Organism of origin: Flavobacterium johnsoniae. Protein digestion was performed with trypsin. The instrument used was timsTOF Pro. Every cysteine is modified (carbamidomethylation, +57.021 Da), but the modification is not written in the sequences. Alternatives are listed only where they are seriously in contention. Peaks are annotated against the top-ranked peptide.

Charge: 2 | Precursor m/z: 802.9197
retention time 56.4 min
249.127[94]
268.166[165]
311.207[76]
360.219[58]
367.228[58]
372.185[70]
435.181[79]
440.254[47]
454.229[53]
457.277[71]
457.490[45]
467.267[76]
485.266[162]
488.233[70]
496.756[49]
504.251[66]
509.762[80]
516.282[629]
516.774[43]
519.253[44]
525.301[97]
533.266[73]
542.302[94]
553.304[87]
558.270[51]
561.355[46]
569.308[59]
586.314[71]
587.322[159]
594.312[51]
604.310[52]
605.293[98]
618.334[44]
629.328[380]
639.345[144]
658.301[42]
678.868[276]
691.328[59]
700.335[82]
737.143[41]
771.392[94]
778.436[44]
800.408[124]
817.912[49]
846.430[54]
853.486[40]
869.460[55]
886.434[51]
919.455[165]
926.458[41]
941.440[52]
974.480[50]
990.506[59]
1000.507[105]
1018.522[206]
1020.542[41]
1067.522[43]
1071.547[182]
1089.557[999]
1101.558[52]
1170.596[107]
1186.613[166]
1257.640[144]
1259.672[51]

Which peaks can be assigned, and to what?
y2 +VM = 249.127, y5 +PAV = 516.282, y6 +A = 587.322, b4 = 372.185, b5 +I = 485.266, b6 +T = 586.314, b9 +AFD = 919.455, b10 +V = 1018.522, b11 +A = 1089.557, b12 +P = 1186.613, b13 +A = 1257.640, b5-18 = 467.267, b7-18 = 639.345, b10-18 = 1000.507, b11-18 = 1071.547, a5 = 457.277, internal VAP = 268.166

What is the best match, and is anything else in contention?
SVGQITAFDVAPAVVM
How sure: near certain

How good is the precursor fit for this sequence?
That is an error of -2.0 ppm, since the calculated m/z is 802.9213.